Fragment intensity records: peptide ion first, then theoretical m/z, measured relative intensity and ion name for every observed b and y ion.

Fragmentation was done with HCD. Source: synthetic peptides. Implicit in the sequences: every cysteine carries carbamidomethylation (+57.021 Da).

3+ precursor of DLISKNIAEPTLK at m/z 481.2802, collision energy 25
147.113 = 300 = y1 / 229.118 = 2600 = b2 / 229.652 = 300 = y4 2+ / 260.197 = 200 = y2 / 342.202 = 300 = b3
443.256 = 500 = y8 2+ / 458.297 = 2000 = y4 / 507.303 = 1000 = y9 2+ / 550.819 = 4500 = y10 2+ / 557.329 = 200 = b5
587.340 = 1300 = y5 / 607.361 = 10000 = y11 2+ / 658.377 = 2200 = y6 / 671.372 = 800 = b6 / 771.461 = 400 = y7
784.456 = 400 = b7 / 885.504 = 1200 = y8

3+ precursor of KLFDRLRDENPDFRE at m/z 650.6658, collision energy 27
148.060 = 700 = y1 / 242.186 = 100 = b2 / 451.230 = 6299 = y3 / 465.288 = 200 = b7 2+ / 504.282 = 600 = b4
522.801 = 2000 = b8 2+ / 587.322 = 900 = b9 2+ / 644.344 = 800 = b10 2+ / 645.807 = 200 = y10 2+ / 663.310 = 400 = y5
723.858 = 900 = y11 2+ / 750.384 = 10000 = b12 2+ / 777.353 = 300 = y6 / 823.918 = 200 = b13 2+ / 854.906 = 200 = y13 2+
906.395 = 600 = y7 / 911.448 = 100 = y14 2+

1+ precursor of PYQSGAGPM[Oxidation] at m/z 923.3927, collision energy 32
166.053 = 700 = y1 / 261.123 = 3201 = b2 / 263.106 = 10000 = y2 / 320.127 = 7300 = y3 / 389.182 = 6899 = b3
391.165 = 2400 = y4 / 448.186 = 1899 = y5 / 476.214 = 2200 = b4 / 533.235 = 1700 = b5 / 535.218 = 2500 = y6
604.273 = 2400 = b6 / 661.294 = 1899 = b7 / 663.277 = 400 = y7

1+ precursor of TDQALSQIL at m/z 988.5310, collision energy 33
132.102 = 700 = y1 / 217.082 = 1600 = b2 / 245.186 = 800 = y2 / 345.140 = 8398 = b3 / 416.178 = 10000 = b4
529.262 = 3899 = b5 / 616.294 = 1400 = b6 / 744.352 = 1000 = b7

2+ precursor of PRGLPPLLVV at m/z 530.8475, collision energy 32
118.086 = 200 = y1 / 217.155 = 2300 = y2 / 261.163 = 1000 = b5 2+ / 309.690 = 3501 = b6 2+ / 366.232 = 2700 = b7 2+
422.774 = 2700 = b8 2+ / 424.267 = 600 = b4 / 472.308 = 300 = b9 2+ / 521.319 = 200 = b5 / 637.428 = 300 = y6
731.456 = 8701 = b7 / 844.540 = 10000 = b8 / 943.609 = 500 = b9

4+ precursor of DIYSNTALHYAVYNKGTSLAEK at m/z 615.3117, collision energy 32
147.113 = 7471 = y1 / 229.118 = 6504 = b2 / 276.155 = 1807 = y2 / 347.193 = 1205 = y3 / 474.261 = 1085 = y9 2+
547.309 = 1326 = y5 / 555.793 = 2048 = y10 2+ / 565.302 = 1205 = y15 3+ / 588.981 = 1085 = y16 3+ / 648.356 = 1445 = y6
660.678 = 2048 = y18 3+ / 689.688 = 3494 = y19 3+ / 705.378 = 10000 = y7 / 722.378 = 3613 = y13 2+ / 744.043 = 3613 = y20 3+
771.378 = 1566 = b21 3+ / 790.907 = 5542 = y14 2+ / 833.473 = 2771 = y8 / 847.449 = 4097 = y15 2+ / 882.968 = 3735 = y16 2+
933.491 = 3013 = y17 2+ / 947.516 = 2289 = y9 / 990.513 = 3977 = y18 2+ / 1034.029 = 2529 = y19 2+ / 1110.579 = 2410 = y10
1280.684 = 2169 = y12

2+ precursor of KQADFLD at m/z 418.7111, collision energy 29
134.045 = 5698 = y1 / 247.129 = 1100 = y2 / 257.161 = 300 = b2 / 328.198 = 500 = b3 / 443.225 = 2000 = b4
590.293 = 10000 = b5 / 703.377 = 1899 = b6

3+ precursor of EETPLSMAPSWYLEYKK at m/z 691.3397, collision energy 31
147.113 = 1899 = y1 / 259.092 = 4199 = b2 / 275.208 = 1200 = y2 / 360.140 = 400 = b3 / 438.271 = 2300 = y3
515.274 = 400 = y7 2+ / 558.790 = 300 = y8 2+ / 567.314 = 2000 = y4 / 607.316 = 7002 = y9 2+ / 642.835 = 3401 = y10 2+
680.398 = 3301 = y5 / 708.355 = 1300 = y11 2+ / 751.871 = 4299 = y12 2+ / 808.413 = 1300 = y13 2+ / 843.461 = 4099 = y6
856.939 = 3799 = y14 2+ / 907.463 = 1400 = y15 2+ / 1029.540 = 2400 = y7 / 1116.572 = 2100 = y8 / 1213.625 = 10000 = y9
1284.662 = 2600 = y10 / 1415.703 = 600 = y11 / 1502.735 = 1500 = y12

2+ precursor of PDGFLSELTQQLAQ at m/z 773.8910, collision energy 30
147.076 = 10000 = y1 / 213.087 = 500 = b2 / 218.114 = 6602 = y2 / 270.108 = 700 = b3 / 331.198 = 600 = y3
417.177 = 1801 = b4 / 459.256 = 700 = y4 / 530.261 = 2200 = b5 / 587.315 = 200 = y5 / 617.293 = 1400 = b6
688.362 = 400 = y6 / 746.336 = 2500 = b7 / 801.446 = 200 = y7 / 859.420 = 2500 = b8 / 960.467 = 1200 = b9
1088.526 = 1100 = b10 / 1216.584 = 2200 = b11 / 1329.668 = 500 = b12 / 1400.706 = 300 = b13

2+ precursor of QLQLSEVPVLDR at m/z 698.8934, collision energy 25
175.119 = 600 = y1 / 242.150 = 3000 = b2 / 290.146 = 600 = y2 / 370.208 = 3101 = b3 / 403.230 = 700 = y3
483.293 = 1300 = b4 / 502.298 = 200 = y4 / 514.293 = 100 = y9 2+ / 570.325 = 400 = b5 / 578.322 = 1000 = y10 2+
599.351 = 10000 = y5 / 634.864 = 200 = y11 2+ / 698.420 = 3799 = y6 / 798.436 = 900 = b7 / 827.462 = 3000 = y7
914.494 = 7300 = y8 / 1027.578 = 3799 = y9 / 1155.637 = 2800 = y10 / 1268.721 = 100 = y11

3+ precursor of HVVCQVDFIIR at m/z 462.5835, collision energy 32
175.119 = 2800 = y1 / 237.135 = 2100 = b2 / 248.620 = 1000 = b4 2+ / 288.203 = 1300 = y2 / 312.650 = 300 = b5 2+
336.203 = 2500 = b3 / 401.287 = 2000 = y3 / 496.234 = 2800 = b4 / 548.355 = 4600 = y4 / 624.292 = 3501 = b5
663.382 = 10000 = y5 / 762.451 = 1500 = y6 / 838.388 = 300 = b7

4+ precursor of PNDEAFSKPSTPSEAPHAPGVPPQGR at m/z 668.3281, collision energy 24
212.103 = 1818 = b2 / 277.656 = 1818 = y5 2+ / 327.130 = 909 = b3 / 404.227 = 3635 = y8 2+ / 456.173 = 909 = b4
499.592 = 909 = y15 3+ / 527.210 = 909 = b5 / 554.305 = 4546 = y5 / 592.320 = 909 = y12 2+ / 594.636 = 3635 = y18 3+
598.276 = 5454 = b17 3+ / 621.955 = 9092 = b18 3+ / 674.278 = 1818 = b6 / 706.336 = 1818 = b21 3+ / 715.368 = 1818 = y21 3+
739.047 = 1818 = y22 3+ / 748.884 = 4546 = y15 2+ / 807.447 = 10000 = y8 / 820.403 = 3635 = y24 3+ / 858.417 = 3635 = y25 3+
889.405 = 1818 = b8 / 891.450 = 4546 = y18 2+ / 896.910 = 909 = b17 2+ / 932.429 = 1818 = b18 2+

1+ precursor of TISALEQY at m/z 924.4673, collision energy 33
182.081 = 2593 = y1 / 215.139 = 10000 = b2 / 302.171 = 3889 = b3 / 310.140 = 3704 = y2 / 373.208 = 8335 = b4
486.292 = 2407 = b5 / 615.335 = 1296 = b6 / 743.393 = 555 = b7